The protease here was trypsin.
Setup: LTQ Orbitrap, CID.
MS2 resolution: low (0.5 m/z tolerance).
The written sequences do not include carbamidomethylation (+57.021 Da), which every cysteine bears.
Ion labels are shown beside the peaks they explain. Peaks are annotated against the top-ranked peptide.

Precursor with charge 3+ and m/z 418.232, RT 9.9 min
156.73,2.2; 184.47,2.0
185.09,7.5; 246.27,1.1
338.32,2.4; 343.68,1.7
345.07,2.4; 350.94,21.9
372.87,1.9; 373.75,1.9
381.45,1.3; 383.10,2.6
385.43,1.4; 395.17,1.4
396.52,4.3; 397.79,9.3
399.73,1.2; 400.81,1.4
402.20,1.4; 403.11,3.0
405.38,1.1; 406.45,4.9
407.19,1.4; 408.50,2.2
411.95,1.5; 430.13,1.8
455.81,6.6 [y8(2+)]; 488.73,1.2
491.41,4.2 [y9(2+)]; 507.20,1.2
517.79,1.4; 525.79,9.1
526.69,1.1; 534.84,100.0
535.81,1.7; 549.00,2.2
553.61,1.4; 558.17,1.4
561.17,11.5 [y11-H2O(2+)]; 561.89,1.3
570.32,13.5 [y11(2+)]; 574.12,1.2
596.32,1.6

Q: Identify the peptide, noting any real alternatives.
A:
* LSAASHQQALAR [very high]

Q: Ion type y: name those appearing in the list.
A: y8, y9 and y11.

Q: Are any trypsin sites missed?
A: No missed sites.

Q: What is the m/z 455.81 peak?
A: The m/z 455.81 peak is y8(2+), meaning the last 8 residues (SHQQALAR), charge 2+.